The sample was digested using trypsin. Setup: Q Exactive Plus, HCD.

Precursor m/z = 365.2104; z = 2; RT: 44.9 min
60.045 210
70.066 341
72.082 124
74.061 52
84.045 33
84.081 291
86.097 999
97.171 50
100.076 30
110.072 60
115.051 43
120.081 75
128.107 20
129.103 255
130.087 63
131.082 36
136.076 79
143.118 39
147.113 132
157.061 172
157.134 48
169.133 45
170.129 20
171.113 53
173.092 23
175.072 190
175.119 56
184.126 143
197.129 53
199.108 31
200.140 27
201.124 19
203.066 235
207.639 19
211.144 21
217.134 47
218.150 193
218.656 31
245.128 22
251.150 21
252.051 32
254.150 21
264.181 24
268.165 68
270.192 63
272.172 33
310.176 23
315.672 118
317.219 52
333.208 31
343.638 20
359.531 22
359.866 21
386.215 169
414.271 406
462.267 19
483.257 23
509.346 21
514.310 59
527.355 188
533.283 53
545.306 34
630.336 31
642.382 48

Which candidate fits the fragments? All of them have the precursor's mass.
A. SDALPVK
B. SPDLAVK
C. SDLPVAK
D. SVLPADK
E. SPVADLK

Answer: C

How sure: high
What each peak is: 147.113 is y1, 218.150 is y2, 317.219 is y3, 414.271 is y4, 207.639 is y4^2, 527.355 is y5, 264.181 is y5^2, 642.382 is y6, 203.066 is b2, 129.103 is y1-H2O, 130.087 is y1-NH3, 200.140 is y2-H2O, 201.124 is y2-NH3, 60.045 is a1, 175.072 is a2, 143.118 is internal VA-CO, 169.133 is internal PV-CO, 171.113 is internal VA, 197.129 is internal PV, 211.144 is internal LP, 268.165 is internal PVA, 70.066 is imm(P), 72.082 is imm(V), 84.081 is imm(K-NH3), 86.097 is imm(L/I)